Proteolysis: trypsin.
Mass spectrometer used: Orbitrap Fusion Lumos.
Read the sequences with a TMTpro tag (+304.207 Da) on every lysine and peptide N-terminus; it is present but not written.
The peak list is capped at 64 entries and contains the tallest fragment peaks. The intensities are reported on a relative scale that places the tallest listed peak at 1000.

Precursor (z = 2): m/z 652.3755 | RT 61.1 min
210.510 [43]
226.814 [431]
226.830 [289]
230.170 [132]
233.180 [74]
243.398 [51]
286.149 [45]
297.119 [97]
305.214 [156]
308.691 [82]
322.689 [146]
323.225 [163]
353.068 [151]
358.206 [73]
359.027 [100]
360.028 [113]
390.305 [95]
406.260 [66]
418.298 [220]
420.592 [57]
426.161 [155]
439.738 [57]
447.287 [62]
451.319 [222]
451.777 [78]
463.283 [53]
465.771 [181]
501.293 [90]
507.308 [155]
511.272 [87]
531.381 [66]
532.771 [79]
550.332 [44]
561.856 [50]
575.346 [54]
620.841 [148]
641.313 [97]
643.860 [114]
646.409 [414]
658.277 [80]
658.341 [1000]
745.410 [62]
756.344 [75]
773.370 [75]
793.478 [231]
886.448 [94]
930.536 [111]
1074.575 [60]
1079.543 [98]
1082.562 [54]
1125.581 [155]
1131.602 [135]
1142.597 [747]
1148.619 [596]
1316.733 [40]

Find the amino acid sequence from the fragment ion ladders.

The precursor is at m/z 652.3755, its charge is 2+, and its neutral mass is 1302.736 Da.

The y series goes from the C-terminus, and its starting value is water plus a proton (19.018):
y? 511.272: +492.254 = an unassigned stretch
y? 658.341: +147.069 = F
y? 773.370: +115.029 = D
y? 886.448: +113.078 = L/I
From the final y ion to the full peptide (MH+): 417.30 = L/I with the terminal +304.21

b ladder, read from the N-terminal end, beginning with a proton (1.007):
b1 418.298: +417.291 = L/I with the terminal +304.21
b2 531.381: +113.083 = L/I
b3 646.409: +115.028 = D
b4 793.478: +147.069 = F
b5 930.536: +137.058 = H
From the end of the b ladder to the whole peptide (MH+, less water): 355.20 = an unassigned stretch

Result: LLDFH<355.20>, incomplete where a mass is shown. L = Leu or Ile.

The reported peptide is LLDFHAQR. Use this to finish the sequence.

AQR weighs 355.197, for the gap of 355.20.
The whole peptide comes to 1302.737 Da, against 1302.736 measured.

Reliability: very strong, 99%
Assigned peaks: y5 = 658.34 | b3 = 646.41 | b4 = 793.48 | b1 = 418.30 | b5++ = 465.77 | tag ion = 305.21 | parent-NH3++ = 643.86 | b5 = 930.54 | y5-NH3 = 641.31 | a1 = 390.31 | y7 = 886.45 | b6++ = 501.29 | y4 = 511.27 | y6-NH3 = 756.34 | y6 = 773.37 | b2 = 531.38 | y2-NH3 = 286.15